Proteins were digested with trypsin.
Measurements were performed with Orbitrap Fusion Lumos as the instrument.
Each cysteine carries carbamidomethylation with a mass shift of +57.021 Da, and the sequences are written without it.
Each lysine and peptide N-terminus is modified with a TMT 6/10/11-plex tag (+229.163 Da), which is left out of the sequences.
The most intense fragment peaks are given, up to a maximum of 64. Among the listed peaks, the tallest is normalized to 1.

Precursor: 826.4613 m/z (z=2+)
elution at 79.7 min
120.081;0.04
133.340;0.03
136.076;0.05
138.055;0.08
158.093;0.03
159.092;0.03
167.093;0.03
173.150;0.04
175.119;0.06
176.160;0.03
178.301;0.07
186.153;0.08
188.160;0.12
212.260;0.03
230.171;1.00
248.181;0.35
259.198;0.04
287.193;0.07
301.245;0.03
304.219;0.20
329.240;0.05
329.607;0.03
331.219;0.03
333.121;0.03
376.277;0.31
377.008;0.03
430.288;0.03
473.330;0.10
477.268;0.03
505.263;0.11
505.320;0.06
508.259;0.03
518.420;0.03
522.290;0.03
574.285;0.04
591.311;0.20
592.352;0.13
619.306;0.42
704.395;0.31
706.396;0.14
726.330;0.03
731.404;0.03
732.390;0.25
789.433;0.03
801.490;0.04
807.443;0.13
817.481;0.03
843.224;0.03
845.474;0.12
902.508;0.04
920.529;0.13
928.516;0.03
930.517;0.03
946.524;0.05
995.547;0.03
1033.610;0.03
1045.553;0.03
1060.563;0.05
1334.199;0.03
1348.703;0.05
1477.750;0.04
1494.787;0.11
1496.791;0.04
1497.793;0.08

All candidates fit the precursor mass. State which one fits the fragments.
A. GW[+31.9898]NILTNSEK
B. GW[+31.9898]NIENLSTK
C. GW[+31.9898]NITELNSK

Chosen: A (GW[+31.9898]NILTNSEK). Ion matches (b and y): 14 for A, 7 for B and 7 for C.

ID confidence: 90%
Fragment matches: Imm-W = 159.092, tag ion = 230.171, a1 = 259.198, b1 = 287.193, internal W[+31.9898]N = 333.121, y1 = 376.277, a2 = 477.268, b2 = 505.263, y2 = 505.320, a3 = 591.311, y3 = 592.352, b3 = 619.306, a4 = 704.395, y4 = 706.396, b4 = 732.390, y5-H2O = 789.433, y5 = 807.443, a5 = 817.481, b5 = 845.474, y6 = 920.529, b6-H2O = 928.516, b6 = 946.524, y7 = 1033.610, b7 = 1060.563, y9-NH3 = 1348.703